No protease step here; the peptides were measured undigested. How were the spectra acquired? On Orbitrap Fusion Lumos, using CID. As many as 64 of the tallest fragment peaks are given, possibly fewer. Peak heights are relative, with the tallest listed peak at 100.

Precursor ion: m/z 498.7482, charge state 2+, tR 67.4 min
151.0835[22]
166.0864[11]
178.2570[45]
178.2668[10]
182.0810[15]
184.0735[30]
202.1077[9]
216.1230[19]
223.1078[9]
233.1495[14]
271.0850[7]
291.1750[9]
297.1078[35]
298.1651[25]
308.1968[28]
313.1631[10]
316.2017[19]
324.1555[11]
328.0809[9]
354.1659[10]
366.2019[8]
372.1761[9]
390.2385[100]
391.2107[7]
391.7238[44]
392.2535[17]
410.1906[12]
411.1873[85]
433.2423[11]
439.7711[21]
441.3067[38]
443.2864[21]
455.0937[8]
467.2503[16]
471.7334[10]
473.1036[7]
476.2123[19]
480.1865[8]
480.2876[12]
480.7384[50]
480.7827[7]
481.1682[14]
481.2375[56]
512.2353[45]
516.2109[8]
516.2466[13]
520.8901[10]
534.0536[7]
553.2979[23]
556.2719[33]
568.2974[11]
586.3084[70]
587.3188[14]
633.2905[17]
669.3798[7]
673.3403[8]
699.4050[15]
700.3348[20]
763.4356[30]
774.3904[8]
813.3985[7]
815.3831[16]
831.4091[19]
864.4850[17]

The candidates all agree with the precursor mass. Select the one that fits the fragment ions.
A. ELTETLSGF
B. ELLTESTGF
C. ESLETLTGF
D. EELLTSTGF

Candidate D, EELLTSTGF. Matched b and y ions stand at 4 for A, 8 for B, 6 for C and 10 for D.

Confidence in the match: secure
Peak annotations: 166.09 = y1+, 223.11 = y2+, 324.16 = y3+, 354.17 = b3-H2O+, 372.18 = b3+, 411.19 = y4+, 467.25 = b4-H2O+, 512.24 = y5+, 568.30 = b5-H2O+, 586.31 = b5+, 673.34 = b6+, 774.39 = b7+, 813.40 = b8-H2O+, 831.41 = b8+